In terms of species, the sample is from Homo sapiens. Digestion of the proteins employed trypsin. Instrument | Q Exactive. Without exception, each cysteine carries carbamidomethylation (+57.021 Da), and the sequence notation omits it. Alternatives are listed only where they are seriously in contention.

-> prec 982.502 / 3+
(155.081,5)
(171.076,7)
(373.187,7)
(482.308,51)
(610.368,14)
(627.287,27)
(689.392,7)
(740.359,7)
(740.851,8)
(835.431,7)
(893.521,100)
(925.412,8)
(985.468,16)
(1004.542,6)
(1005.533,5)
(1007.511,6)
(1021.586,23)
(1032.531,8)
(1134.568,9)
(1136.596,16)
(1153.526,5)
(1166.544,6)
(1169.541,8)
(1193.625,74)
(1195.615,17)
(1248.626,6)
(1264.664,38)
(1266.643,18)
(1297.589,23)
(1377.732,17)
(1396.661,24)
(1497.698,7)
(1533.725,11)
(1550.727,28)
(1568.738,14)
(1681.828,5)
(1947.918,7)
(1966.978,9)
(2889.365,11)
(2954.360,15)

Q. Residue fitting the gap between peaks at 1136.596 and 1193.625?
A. Gap: 57.029 | Match: glycine (G) | Residue mass: 57.021

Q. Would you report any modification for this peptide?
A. Nope.

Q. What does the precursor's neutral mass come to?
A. Computed: 2944.484 Da. Method: (m/z − 1.00728) × 3.

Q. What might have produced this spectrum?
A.
#1 FGGEHVPNSPFQVTALAGDQPSVQPPLR | firm, 99%

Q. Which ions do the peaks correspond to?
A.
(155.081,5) [?]
(171.076,7) [?]
(373.187,7) [internal PFQ]
(482.308,51) [y4]
(610.368,14) [y5]
(627.287,27) [b6]
(689.392,7) [?]
(740.359,7) [b14-H2O++]
(740.851,8) [b14-NH3++]
(835.431,7) [?]
(893.521,100) [y8]
(925.412,8) [b9]
(985.468,16) [?]
(1004.542,6) [y9-NH3]
(1005.533,5) [?]
(1007.511,6) [?]
(1021.586,23) [y9]
(1032.531,8) [?]
(1134.568,9) [?]
(1136.596,16) [y10]
(1153.526,5) [?]
(1166.544,6) [?]
(1169.541,8) [b11]
(1193.625,74) [y11]
(1195.615,17) [?]
(1248.626,6) [?]
(1264.664,38) [y12]
(1266.643,18) [?]
(1297.589,23) [b12]
(1377.732,17) [y13]
(1396.661,24) [b13]
(1497.698,7) [b14]
(1533.725,11) [?]
(1550.727,28) [b15-H2O]
(1568.738,14) [b15]
(1681.828,5) [b16]
(1947.918,7) [?]
(1966.978,9) [?]
(2889.365,11) [?]
(2954.360,15) [?]